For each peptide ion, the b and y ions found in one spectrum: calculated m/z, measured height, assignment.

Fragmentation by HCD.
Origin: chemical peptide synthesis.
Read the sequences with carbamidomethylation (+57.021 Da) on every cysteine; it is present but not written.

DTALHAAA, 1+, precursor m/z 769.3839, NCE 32
217.0819 40 b2+
288.1190 280 b3+
369.1881 789 y4+
401.2031 120 b4+
482.2722 90 y5+
538.2620 999 b5+
609.2991 809 b6+
680.3362 430 b7+

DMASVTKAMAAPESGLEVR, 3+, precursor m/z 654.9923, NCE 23
247.0747 110 b2+
274.1874 30 y2+
318.1118 70 b3+
403.2299 20 y3+
405.1439 30 b4+
443.7351 999 y8++
468.2199 20 b9++
479.2536 100 y9++
503.7384 90 b10++
516.3140 20 y4+
539.2570 80 b11++
573.3355 70 y5+
605.2599 20 b6+
660.3675 110 y6+
679.8585 20 y13++
730.3823 70 y14++
779.9165 40 y15++
789.4101 50 y7+
804.3920 40 b8+
823.4326 120 y16++
858.9511 180 y17++
886.4629 390 y8+
935.4325 30 b9+
957.5000 20 y9+
1006.4696 80 b10+
1028.5371 20 y10+
1077.5067 170 b11+

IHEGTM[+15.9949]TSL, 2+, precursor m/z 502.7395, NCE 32
110.0706 120 Imm-H
132.1019 729 y1+
219.1339 999 y2+
251.1503 919 b2+
269.6346 20 b5++
320.1816 80 y3+
343.1523 290 b6++
380.1928 460 b3+
393.6762 110 b7++
437.2143 120 b4+
467.2170 20 y4+
538.2620 539 b5+
625.2861 10 y6+
685.2974 629 b6+
786.3451 270 b7+
873.3771 120 b8+
891.3876 20 y8+

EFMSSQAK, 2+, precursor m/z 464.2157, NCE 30
147.1128 110 y1+
218.1499 130 y2+
277.1183 100 b2+
326.1602 50 y6++
346.2085 70 y3+
433.2405 270 y4+
520.2725 999 y5+
651.3130 480 y6+
798.3815 40 y7+

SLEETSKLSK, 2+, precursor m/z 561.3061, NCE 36
147.1128 150 y1+
201.1234 839 b2+
234.1448 240 y2+
330.1660 150 b3+
332.2054 30 y6++
347.2289 200 y3+
396.7267 20 y7++
459.2086 40 b4+
461.2480 80 y8++
475.3239 150 y4+
517.7900 100 y9++
562.3559 250 y5+
663.4036 519 y6+
775.3832 130 b7+
792.4462 569 y7+
888.4673 50 b8+
921.4888 999 y8+
975.4993 20 b9+
1034.5729 20 y9+

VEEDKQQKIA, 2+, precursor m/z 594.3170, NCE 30
203.1390 230 y2+
229.1183 689 b2+
331.2340 130 y3+
358.1609 130 b3+
473.1878 60 b4+
480.2614 200 y8++
493.2511 330 b8++
544.7828 320 y9++
549.7931 999 b9++
715.4461 70 y6+
729.3414 100 b6+
830.4730 110 y7+
857.4000 230 b7+
959.5156 300 y8+
985.4949 200 b8+

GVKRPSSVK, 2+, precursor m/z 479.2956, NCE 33
147.1128 999 y1+
157.0972 79 b2+
246.1812 159 y2+
401.2507 193 y7++
406.2429 91 b8++
441.2932 170 b4+
450.7849 91 y8++
517.2980 170 y5+
673.3992 148 y6+
712.4100 307 b7+
801.4941 386 y7+
811.4785 829 b8+

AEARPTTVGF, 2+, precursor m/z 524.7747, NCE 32
166.0863 919 y1+
201.0870 100 b2+
223.1077 999 y2+
322.1761 50 y3+
364.1903 30 b7++
413.7245 20 b8++
428.2252 140 b4+
442.2352 20 b9++
524.2715 20 y5+
525.2780 10 b5+
621.3243 20 y6+
727.3734 509 b7+
777.4254 20 y7+
826.4418 529 b8+
848.4625 150 y8+
883.4632 360 b9+

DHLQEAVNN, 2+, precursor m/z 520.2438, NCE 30
133.0608 509 y1+
247.1037 500 y2+
253.0931 190 b2+
312.1428 40 b5++
346.1721 50 y3+
347.6614 70 b6++
366.1772 220 b3+
494.2358 200 b4+
623.2784 430 b5+
694.3155 999 b6+
793.3839 470 b7+
907.4268 140 b8+

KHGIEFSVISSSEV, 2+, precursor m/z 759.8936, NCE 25
118.0863 110 y1+
247.1288 150 y2+
266.1612 90 b2+
334.1609 160 y3+
421.1929 120 y4+
436.2667 100 b4+
449.7427 80 b8++
506.2847 170 b9++
508.2249 280 y5+
549.8007 250 b10++
565.3093 100 b5+
593.3168 150 b11++
621.3090 170 y6+
636.8328 160 b12++
701.3541 999 b13++
712.3777 120 b6+
720.3774 80 y7+
799.4097 80 b7+
807.4094 40 y8+
898.4781 460 b8+
1011.5622 659 b9+
1098.5942 200 b10+
1185.6262 140 b11+
1272.6583 110 b12+

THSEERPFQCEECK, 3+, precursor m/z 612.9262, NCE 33
147.1128 140 y1+
239.1139 749 b2+
307.1435 370 y2+
326.1459 50 b3+
370.6697 10 b6++
436.1860 50 y3+
455.1885 10 b4+
492.7303 10 b8++
549.2231 20 y8++
556.7596 20 b9++
565.2286 30 y4+
627.2737 40 y9++
636.7750 30 b10++
691.7950 130 y10++
701.2962 50 b11++
725.2593 50 y5+
740.3322 10 b6+
756.3163 130 y11++
765.8175 50 b12++
799.8323 999 y12++
853.3179 20 y6+
868.3618 20 y13++
1097.4391 50 y8+

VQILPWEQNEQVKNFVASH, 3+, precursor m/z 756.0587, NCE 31
156.0768 460 y1+
228.1343 999 b2+
243.1088 190 y2+
314.1459 180 y3+
341.2183 619 b3+
454.3024 60 b4+
674.3256 70 y6+
700.8495 20 y12++
765.3708 80 y13++
802.4206 90 y7+
858.4105 60 y14++
901.4890 30 y8+
906.9368 639 y15++
963.4789 130 y16++
1020.0209 50 y17++
1029.5476 20 y9+
1158.5902 20 y10+
1272.6332 30 y11+
1400.6917 40 y12+
1529.7343 20 y13+

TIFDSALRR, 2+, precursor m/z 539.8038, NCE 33
175.1190 370 y1+
215.1390 330 b2+
301.6903 999 y5++
331.2201 20 y2+
359.2037 50 y6++
362.2074 20 b3+
432.7379 350 y7++
444.3041 30 y3+
477.2344 30 b4+
489.2800 120 y8++
515.3412 40 y4+
602.3733 170 y5+
717.4002 110 y6+
864.4686 260 y7+
904.4887 140 b8+